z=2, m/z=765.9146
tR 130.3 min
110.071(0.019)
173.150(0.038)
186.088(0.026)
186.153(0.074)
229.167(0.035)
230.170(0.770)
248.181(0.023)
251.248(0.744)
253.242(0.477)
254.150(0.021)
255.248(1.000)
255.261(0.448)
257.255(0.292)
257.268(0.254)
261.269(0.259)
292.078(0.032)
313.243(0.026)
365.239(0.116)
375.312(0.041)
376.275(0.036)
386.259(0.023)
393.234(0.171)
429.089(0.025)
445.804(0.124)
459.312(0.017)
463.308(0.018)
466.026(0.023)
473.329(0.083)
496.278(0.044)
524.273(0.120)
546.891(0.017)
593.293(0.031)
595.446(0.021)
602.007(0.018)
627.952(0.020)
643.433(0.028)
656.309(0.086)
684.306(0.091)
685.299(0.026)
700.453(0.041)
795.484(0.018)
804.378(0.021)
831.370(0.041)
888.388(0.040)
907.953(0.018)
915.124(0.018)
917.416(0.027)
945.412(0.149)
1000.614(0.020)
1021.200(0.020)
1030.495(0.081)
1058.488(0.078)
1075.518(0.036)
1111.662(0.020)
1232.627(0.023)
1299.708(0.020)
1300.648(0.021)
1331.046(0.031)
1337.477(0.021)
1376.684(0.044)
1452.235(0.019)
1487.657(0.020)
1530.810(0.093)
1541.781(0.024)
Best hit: (+229.16)-YMC(+57.02)FGGLK(+229.16)P, very strong
PTMs: a TMT 6/10/11-plex tag on the N-terminus, carbamidomethylation on C3 and a TMT 6/10/11-plex tag on K8; Formula: C65[13C]8H113N13[15N]2O16S2; Precursor mass error: +0.4 ppm; Intensity explained: 31%; Organism: Cyprinodon variegatus
Labelled peaks:
mz,ion
230.17,cleaved tag
365.24,a1+
393.23,b1+
473.33,y2+
496.28,a2+
524.27,b2+
643.43,y4+
656.31,a3+
684.31,b3+
700.45,y5+
831.37,b4+
888.39,b5+
917.42,a6+
945.41,b6+
1030.50,a7+
1058.49,b7+
1530.81,precursor+

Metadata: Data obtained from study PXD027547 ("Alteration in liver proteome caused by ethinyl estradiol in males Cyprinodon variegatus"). In terms of species, the sample is from Cyprinodon variegatus. Conditions of this sample: run type: fraction series; material: liver; sex: male; TMT mix: 5 ethinyl estradiol 100 ng/L pools and 5 solvent control (DMSO) pools; time: 7 days exposure. Digestion of the proteins employed trypsin. The experiment used LTQ Orbitrap Elite as its mass spectrometer.